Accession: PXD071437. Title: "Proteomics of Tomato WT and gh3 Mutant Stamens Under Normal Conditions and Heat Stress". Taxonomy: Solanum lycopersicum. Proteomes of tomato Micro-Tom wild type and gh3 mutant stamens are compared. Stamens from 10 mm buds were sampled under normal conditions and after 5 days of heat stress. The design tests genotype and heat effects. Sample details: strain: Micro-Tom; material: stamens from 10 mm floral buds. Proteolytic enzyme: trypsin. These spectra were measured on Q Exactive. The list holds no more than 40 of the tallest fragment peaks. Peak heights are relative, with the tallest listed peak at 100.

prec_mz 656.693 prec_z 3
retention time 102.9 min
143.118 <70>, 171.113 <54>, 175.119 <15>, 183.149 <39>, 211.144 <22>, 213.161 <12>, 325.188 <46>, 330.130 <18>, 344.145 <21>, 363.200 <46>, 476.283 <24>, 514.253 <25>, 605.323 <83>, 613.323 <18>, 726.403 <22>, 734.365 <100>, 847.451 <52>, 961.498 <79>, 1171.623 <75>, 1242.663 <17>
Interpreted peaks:
y1 +R 175.119
y3 +TS 363.200
y4 +I 476.283
y5 +E 605.323
y6 +E 734.365
y7 +L 847.451
y8 +N 961.498
y10 +PL 1171.623
y11 +A 1242.663
b2 +AV 171.113
b5 +IDD 514.253
b6 +V 613.323
b7 +L 726.403
a2 143.118
internal PL-CO 183.149
internal PL 211.144
internal VI 213.161
internal PLN 325.188
internal DDV 330.130
internal IDD 344.145
Candidates:
* AVIDDVLAPLNLEEITSR (99%)
Modifications: none; Theoretical neutral mass: 1967.0575 Da; Intensity explained: 100%; Cleavages seen: 12 of 17; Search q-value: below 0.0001; Protein match: MI domain-containing protein (A0A3Q7FR28); Location: 537-554